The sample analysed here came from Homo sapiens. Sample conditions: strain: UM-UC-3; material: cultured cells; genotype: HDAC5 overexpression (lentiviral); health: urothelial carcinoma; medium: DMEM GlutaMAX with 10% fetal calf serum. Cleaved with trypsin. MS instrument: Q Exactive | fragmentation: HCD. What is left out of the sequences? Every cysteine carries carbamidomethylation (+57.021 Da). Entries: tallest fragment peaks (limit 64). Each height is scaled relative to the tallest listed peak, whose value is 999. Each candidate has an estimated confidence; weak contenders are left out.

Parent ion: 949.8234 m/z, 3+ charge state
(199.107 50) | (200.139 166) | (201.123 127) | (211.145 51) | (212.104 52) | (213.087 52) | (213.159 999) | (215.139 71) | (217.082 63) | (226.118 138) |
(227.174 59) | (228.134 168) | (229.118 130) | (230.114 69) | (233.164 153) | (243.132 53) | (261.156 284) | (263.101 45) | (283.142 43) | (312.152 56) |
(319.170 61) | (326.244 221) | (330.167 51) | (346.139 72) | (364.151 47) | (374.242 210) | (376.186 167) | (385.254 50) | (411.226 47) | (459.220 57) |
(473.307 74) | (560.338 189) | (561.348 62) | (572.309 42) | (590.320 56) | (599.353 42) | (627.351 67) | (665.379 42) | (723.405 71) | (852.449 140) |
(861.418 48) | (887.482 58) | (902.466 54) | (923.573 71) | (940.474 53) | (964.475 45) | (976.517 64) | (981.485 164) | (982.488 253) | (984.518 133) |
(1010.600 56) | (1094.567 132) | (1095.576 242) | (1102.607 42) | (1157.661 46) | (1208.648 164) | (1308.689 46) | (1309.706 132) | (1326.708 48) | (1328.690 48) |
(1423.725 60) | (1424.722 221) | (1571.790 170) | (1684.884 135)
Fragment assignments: no assignments
Candidates, best first: none found